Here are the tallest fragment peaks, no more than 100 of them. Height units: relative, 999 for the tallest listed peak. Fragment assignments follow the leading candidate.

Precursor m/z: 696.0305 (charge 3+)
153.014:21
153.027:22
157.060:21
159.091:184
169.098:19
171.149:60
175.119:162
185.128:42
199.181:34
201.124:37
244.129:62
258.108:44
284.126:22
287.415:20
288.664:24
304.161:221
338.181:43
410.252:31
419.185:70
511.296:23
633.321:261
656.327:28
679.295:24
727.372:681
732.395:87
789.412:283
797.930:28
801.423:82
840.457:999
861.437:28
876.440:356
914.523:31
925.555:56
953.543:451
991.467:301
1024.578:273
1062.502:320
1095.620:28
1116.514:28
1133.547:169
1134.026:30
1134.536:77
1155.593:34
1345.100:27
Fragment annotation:
* 840.457 = b7
* 727.372 = b6
* 953.543 = b8
* 876.440 = y8
* 1062.502 = y10
* 991.467 = y9
* 789.412 = y7
* 1024.578 = b9
* 633.321 = y5
* 304.161 = y2
* 1133.547 = y11
* 175.119 = y1
* 732.395 = y6
* 419.185 = y3
* 244.129 = int SGV
* 258.108 = int AAD
* 185.128 = int LA
* 201.124 = int VT
* 410.252 = b3
* 1116.514 = y11-NH3
* 1095.620 = b10
* 511.296 = b4
Putative peptide: [Carbamidomethyl]-RPVTTDLLAADSGVTLDER, favoured, 70% / other, outside chance, 30%
Observed mass: 2085.070 Da

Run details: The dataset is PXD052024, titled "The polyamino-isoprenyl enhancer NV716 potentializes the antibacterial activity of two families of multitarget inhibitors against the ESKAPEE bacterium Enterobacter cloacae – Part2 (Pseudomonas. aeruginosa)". The sample was sourced from Pseudomonas aeruginosa BWHPSA046. Recorded for this sample: strain: PAO1; material: total cell lysate; extract: streptavidin enrichment of desthiobiotin-clicked proteins. The enzyme used for digestion was trypsin. Mass spectrometer: Q Exactive Plus. Charge deconvolution was applied to those fragments whose charge was readable.